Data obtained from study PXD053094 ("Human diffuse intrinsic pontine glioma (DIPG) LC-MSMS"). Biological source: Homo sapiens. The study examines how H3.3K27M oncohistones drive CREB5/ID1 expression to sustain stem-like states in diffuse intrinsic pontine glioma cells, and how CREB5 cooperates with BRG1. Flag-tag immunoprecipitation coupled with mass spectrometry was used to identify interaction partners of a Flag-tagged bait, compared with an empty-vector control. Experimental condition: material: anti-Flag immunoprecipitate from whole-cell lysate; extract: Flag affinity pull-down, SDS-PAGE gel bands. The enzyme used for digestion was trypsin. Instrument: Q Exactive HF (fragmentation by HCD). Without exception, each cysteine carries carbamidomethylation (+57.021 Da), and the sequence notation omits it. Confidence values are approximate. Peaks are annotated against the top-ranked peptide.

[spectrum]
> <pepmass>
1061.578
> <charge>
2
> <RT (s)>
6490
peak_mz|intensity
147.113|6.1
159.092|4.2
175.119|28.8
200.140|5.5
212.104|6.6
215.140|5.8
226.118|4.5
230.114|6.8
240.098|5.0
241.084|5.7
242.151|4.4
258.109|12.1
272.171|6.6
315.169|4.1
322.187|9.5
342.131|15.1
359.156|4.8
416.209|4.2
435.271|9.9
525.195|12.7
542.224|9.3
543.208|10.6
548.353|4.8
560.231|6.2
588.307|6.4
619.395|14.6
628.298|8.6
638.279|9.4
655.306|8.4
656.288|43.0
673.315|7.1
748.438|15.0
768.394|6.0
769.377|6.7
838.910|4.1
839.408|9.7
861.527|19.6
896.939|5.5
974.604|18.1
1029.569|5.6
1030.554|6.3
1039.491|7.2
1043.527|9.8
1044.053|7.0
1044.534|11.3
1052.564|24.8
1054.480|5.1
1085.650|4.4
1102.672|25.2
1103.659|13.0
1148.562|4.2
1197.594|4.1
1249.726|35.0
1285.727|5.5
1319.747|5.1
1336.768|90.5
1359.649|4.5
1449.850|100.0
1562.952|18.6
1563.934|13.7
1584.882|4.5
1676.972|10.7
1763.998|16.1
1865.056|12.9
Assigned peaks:
- y1, 175.119
- y2, 322.187
- y3, 435.271
- y4, 548.353
- y5, 619.395
- y6, 748.438
- y7, 861.527
- y8, 974.604
- y9, 1102.672
- y10, 1249.726
- y11, 1336.768
- y12, 1449.850
- y13, 1562.952
- y14, 1676.972
- y15, 1763.998
- y16, 1865.056
- b2, 258.109
- b3, 359.156
- b5, 560.231
- b6, 673.315
- b10, 1148.562
- y9-NH3, 1085.650
- y11-NH3, 1319.747
- b2-H2O, 240.098
- b2-NH3, 241.084
- b3-NH3, 342.131
- b5-H2O, 542.224
- b5-NH3, 543.208
- b6-H2O, 655.306
- b6-NH3, 656.288
- b7-H2O, 768.394
- b7-NH3, 769.377
- a2, 230.114
- precursor-H2O++, 1052.564
- int(QL), 242.151
- int(SNI), 315.169
Top candidate: QETSNILSFQLLEALLFR
P(correct): 99%
Modifications: none; Chemical formula: C97H156N24O29; Explained intensity: 76%; Backbone bonds with an ion: 16 of 17; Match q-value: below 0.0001; Precursor neutral mass: 2121.141 Da